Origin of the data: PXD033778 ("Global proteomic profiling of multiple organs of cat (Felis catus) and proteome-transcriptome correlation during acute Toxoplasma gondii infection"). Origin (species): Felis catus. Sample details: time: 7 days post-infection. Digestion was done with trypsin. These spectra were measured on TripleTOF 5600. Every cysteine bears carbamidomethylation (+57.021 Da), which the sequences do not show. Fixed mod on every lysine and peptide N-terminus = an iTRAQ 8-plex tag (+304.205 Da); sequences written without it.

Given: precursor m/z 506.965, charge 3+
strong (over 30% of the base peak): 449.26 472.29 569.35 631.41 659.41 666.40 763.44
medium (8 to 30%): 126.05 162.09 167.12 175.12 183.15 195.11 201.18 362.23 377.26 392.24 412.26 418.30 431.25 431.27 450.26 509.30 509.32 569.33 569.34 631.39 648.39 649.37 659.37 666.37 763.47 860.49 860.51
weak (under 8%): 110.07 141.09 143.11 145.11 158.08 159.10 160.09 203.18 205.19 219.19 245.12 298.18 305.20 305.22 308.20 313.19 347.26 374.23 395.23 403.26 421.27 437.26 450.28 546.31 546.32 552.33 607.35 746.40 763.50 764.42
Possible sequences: {"SGPLPPPPPISR": "confident"}
PTMs: only the fixed ones; Calculated mass: 1517.8873 Da; Matched intensity: 50%; Source protein: WAS/WASL interacting protein family member 1 (WIPF1, A0ABI7ZFY2); Location: 410-421; Taxon: Felis catus
Annotated peaks: 449.26 (b2) | 666.40 (y6) | 763.44 (y7) | 659.41 (b4) | 472.29 (y4) | 431.25 (b2-H2O) | 392.24 (b1) | 860.51 (y8) | 648.39 (y6-H2O) | 175.12 (y1) | 195.11 (PP internal) | 649.37 (y6-NH3) | 167.12 (PP-CO internal) | 569.34 (y5) | 245.12 (y2-NH3) | 546.32 (b3) | 308.20 (PLP internal) | 421.27 (a2) | 298.18 (PIS internal) | 395.23 (PPIS internal)